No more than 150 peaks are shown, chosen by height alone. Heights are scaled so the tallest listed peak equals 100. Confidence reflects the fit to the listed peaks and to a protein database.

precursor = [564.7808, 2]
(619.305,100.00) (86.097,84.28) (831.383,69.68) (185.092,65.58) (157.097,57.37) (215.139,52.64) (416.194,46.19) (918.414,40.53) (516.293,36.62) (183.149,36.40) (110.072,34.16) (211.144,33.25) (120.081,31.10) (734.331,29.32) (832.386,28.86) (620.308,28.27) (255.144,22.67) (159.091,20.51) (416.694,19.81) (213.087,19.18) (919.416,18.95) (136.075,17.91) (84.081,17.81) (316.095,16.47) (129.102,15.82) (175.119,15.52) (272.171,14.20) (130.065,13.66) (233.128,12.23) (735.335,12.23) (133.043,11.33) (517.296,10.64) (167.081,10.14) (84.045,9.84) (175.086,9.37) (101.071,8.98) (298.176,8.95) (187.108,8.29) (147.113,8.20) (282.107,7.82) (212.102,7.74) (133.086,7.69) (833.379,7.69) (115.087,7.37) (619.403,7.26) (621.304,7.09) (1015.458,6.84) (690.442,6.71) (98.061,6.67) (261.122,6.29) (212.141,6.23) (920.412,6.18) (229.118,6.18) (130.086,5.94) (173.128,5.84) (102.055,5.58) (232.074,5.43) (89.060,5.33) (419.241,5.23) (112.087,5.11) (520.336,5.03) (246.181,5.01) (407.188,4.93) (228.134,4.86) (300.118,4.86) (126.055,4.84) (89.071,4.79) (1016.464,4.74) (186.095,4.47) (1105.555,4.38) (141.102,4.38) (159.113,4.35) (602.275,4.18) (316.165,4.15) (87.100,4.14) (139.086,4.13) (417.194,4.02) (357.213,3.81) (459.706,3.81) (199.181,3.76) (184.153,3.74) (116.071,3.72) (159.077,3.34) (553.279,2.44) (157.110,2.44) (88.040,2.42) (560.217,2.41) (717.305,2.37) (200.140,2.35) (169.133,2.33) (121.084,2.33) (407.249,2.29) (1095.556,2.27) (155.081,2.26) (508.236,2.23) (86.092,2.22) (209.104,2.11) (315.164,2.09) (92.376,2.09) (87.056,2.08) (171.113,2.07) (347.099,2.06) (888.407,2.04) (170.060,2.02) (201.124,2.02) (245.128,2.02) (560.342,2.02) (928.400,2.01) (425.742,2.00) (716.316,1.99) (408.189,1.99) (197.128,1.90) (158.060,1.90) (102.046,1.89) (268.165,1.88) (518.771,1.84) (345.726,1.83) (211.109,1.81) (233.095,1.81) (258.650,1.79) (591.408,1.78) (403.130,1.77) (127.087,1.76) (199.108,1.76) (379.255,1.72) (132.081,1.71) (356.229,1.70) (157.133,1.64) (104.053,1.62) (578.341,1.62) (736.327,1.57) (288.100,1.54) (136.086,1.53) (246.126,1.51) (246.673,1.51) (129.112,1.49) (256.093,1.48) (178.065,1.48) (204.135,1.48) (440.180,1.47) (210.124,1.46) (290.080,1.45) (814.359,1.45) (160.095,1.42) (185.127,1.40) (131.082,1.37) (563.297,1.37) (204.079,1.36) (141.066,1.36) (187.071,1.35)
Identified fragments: L/I immonium = 86.097 | L/I immonium+i = 87.100 | D immonium = 88.040 | R-17 immonium = 112.087 | F immonium = 120.081 | F immonium+i = 121.084 | int(PS-28) = 157.097 | y1-18 = 157.110 | int(PS-18) = 167.081 | y1 = 175.119 | a2 = 183.149 | a2+i = 184.153 | int(PS) = 185.092 | int(PS)+i = 186.095 | b2 = 211.144 | int(PD) = 213.087 | int(PF) = 245.128 | y2-17 = 255.144 | y2 = 272.171 | int(SPD-18) = 282.107 | b3 = 298.176 | int(SPD) = 300.118 | int(PDC) = 316.095 | int(SPDC) = 403.130 | y7-18^2 = 407.188 | y7^2 = 416.194 | y7^2+i = 416.694 | y7^2+2i = 417.194 | y3 = 419.241 | y8^2 = 459.706 | y9^2 = 508.236 | y4 = 516.293 | y4+i = 517.296 | int(PDCPF) = 560.217 | y5-17 = 602.275 | y5 = 619.305 | y5+i = 620.308 | y6-18 = 716.316 | y6-17 = 717.305 | y6 = 734.331 | y6+i = 735.335 | y7-17 = 814.359 | y7 = 831.383 | y7+i = 832.386 | y8 = 918.414 | y8+i = 919.416 | y8+2i = 920.412 | y9 = 1015.458 | y9+i = 1016.464
Peptide call: LPSPDCPFPR
How sure: 99%
PTMs: none
Cleavages seen: 9 of 9
Protein match: CCN family member 2 (CCN2, P29279)
Taxon: Homo sapiens

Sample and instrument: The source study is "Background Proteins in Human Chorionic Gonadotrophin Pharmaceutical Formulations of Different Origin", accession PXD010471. Sample species: Homo sapiens. Cleaved with trypsin. Instrument: Q Exactive, HCD.